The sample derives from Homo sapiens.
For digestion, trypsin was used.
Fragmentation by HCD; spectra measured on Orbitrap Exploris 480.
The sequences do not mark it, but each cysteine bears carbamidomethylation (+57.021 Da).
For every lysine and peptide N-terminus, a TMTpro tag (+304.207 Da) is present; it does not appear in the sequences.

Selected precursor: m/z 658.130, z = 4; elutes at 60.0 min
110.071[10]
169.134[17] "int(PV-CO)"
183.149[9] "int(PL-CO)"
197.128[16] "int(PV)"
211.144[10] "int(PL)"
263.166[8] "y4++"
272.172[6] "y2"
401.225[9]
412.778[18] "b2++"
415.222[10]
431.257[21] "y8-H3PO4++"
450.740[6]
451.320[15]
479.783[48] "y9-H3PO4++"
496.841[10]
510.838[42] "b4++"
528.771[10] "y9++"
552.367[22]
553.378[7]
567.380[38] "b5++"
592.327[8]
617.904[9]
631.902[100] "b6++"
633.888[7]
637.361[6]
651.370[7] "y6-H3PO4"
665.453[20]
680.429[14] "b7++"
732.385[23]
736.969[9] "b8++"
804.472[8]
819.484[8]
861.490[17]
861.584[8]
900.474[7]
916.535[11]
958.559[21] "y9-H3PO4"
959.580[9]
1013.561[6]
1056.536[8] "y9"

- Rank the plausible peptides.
  SKPVLEPLTPPLGS(ph)PRPR
Assignment confidence: 0.99

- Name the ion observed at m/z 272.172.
  For m/z 272.172, the assignment is y2: the last 2 residues (PR), charge 1+.

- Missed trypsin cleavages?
  No missed sites.

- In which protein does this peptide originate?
  Pleckstrin homology domain-containing family G member 2 (PLEKHG2, Q9H7P9), residues 437 to 454.